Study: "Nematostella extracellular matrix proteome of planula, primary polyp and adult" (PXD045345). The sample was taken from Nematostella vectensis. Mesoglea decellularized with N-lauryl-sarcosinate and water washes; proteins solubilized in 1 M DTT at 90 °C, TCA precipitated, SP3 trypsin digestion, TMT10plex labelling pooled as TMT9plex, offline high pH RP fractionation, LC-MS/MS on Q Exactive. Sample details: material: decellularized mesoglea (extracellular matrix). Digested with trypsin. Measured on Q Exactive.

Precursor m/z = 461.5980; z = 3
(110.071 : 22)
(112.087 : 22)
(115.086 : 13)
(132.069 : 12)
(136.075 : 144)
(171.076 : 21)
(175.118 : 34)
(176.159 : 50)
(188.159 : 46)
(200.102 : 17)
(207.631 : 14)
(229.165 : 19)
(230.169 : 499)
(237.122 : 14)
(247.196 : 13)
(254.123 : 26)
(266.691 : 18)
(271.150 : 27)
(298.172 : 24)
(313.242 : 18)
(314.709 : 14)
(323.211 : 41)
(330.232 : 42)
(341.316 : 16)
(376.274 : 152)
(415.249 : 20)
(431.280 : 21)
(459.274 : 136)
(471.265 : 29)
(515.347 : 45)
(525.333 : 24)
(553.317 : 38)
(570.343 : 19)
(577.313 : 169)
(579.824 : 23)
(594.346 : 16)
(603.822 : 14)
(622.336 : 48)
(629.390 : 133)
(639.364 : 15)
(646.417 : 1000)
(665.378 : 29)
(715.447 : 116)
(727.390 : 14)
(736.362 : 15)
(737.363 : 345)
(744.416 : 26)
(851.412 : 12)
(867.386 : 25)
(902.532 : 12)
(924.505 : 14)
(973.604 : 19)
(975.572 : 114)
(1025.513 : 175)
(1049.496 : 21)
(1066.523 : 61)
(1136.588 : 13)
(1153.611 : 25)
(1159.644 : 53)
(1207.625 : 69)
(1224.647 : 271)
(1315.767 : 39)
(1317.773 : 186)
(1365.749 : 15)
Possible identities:
1. [TMT6plex]-QTYDNRK[TMT6plex], probability 99%
Mods: a TMT 6/10/11-plex tag on the N-terminus and a TMT 6/10/11-plex tag on K7 | Chemical formula: C54[13C]8H101N15[15N]2O18 | Theoretical neutral mass: 1381.7720 Da | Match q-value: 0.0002 | Measured neutral mass: 1381.772 Da
Ions assigned: 112.087 imm R-17, 136.075 imm Y, 230.169 whole tag, 266.691 y2^2, 271.150 NR internal, 330.232 a1, 376.274 y1, 431.280 a2, 459.274 b2, 515.347 y2-17, 594.346 a3, 622.336 b3, 629.390 y3-17, 646.417 y3, 737.363 b4, 744.416 y4-17, 851.412 b5, 924.505 y5